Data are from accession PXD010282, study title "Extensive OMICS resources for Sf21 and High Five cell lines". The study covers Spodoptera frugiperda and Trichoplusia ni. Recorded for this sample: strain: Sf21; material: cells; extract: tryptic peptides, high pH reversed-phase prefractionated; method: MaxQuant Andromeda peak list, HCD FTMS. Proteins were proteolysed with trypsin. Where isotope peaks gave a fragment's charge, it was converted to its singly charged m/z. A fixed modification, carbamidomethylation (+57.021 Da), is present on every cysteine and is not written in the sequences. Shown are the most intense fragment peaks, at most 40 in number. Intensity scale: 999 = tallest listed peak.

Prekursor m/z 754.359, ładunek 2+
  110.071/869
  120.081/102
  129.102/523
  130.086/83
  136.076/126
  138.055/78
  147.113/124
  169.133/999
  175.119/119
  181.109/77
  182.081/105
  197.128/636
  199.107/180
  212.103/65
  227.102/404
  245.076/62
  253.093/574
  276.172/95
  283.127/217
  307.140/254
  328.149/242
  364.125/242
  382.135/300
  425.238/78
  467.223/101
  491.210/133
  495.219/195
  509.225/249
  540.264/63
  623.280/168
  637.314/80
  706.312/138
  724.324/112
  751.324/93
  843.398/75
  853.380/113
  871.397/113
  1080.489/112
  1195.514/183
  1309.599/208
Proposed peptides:
- HDEIQTFKPETY	confident, 99%
Molecular formula: C68H98N16O23
Bond coverage: 9 of 11
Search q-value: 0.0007
Peptide ends: one end was not made by the enzyme
Residues the ladder does not order: H1-D2, P9-E10
Fragment annotation:
  110.071/869 "imm H"
  120.081/102 "imm F"
  129.102/523 "?"
  130.086/83 "?"
  136.076/126 "imm Y"
  138.055/78 "?"
  147.113/124 "?"
  169.133/999 "?"
  175.119/119 "?"
  181.109/77 "?"
  182.081/105 "y1"
  197.128/636 "?"
  199.107/180 "int(PE-28)"
  212.103/65 "?"
  227.102/404 "int(PE)"
  245.076/62 "int(DE)"
  253.093/574 "b2"
  276.172/95 "int(FK)"
  283.127/217 "y2"
  307.140/254 "?"
  328.149/242 "int(PET)"
  364.125/242 "b3-18"
  382.135/300 "b3"
  425.238/78 "?"
  467.223/101 "a4"
  491.210/133 "y4-18"
  495.219/195 "b4"
  509.225/249 "y4"
  540.264/63 "b9-17^2+"
  623.280/168 "b5"
  637.314/80 "y5"
  706.312/138 "b6-18"
  724.324/112 "b6"
  751.324/93 "?"
  843.398/75 "a7"
  853.380/113 "b7-18"
  871.397/113 "b7"
  1080.489/112 "?"
  1195.514/183 "?"
  1309.599/208 "b11-17"